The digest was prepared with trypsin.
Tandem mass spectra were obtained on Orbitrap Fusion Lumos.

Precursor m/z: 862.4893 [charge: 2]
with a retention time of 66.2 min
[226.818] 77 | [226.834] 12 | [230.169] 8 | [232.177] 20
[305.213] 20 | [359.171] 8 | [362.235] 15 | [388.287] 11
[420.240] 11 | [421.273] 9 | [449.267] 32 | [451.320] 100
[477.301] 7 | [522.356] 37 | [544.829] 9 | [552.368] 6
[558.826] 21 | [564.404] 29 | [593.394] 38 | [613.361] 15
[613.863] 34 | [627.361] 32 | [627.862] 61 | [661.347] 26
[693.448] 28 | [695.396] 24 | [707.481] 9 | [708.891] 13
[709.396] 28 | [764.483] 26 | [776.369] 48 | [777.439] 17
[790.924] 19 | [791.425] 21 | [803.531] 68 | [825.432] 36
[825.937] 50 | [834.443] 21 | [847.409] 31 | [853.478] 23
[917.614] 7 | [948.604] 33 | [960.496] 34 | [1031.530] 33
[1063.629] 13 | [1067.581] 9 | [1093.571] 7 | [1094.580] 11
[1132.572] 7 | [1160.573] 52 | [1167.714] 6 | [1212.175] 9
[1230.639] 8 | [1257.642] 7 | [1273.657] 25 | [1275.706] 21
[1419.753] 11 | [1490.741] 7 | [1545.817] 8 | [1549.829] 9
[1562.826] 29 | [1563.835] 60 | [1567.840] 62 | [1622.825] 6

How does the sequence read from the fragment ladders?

A neutral mass of 1722.964 Da follows from the precursor at m/z 862.4893 with charge 2+.

From a start of water plus a proton (19.018), the y ions read from the C-terminal end:
y1 451.320: +432.302 = K(+304.21)
y2 564.404: +113.084 = L/I
y3 693.448: +129.044 = E
y4 764.483: +71.035 = A
y6 948.604: +184.121 = a mass that would fit A + L/I
y7 1063.629: +115.025 = D
y9 1275.706: +212.077 = a mass that would fit D + P
From the final y ion to the whole peptide (MH+): 448.27 = a mass that would fit G + S, after taking off the terminal +304.21

Reading the b ions from the N-terminus, with a proton (1.007) as the start:
b1 362.235: +361.228 = G with the terminal +304.21
b2 449.267: +87.032 = S
b4 661.347: +212.080 = a mass that would fit D + P
b5 776.369: +115.022 = D
b6 847.409: +71.040 = A
b7 960.496: +113.087 = L/I
b8 1031.530: +71.034 = A
b9 1160.573: +129.043 = E
b10 1273.657: +113.084 = L/I
Last b ion to MH+ minus water: 432.30 = K(+304.21)

Partial sequence: [+304.2071]-GS[212.080 Da]DALAELK[+304.2071]. L = Leu or Ile.

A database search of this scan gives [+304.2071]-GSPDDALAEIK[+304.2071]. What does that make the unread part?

212.080 = PD (calculated 212.080)
The peptide's calculated mass is 1722.965 Da.

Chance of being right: 99%
Identified fragments: 305.213 intact tag, 362.235 b1, 421.273 a2, 449.267 b2, 451.320 y1, 564.404 y2, 661.347 b4, 693.448 y3, 764.483 y4, 776.369 b5, 847.409 b6, 853.478 prec-18^2, 948.604 y6, 960.496 b7, 1031.530 b8, 1063.629 y7, 1132.572 a9, 1160.573 b9, 1273.657 b10, 1275.706 y9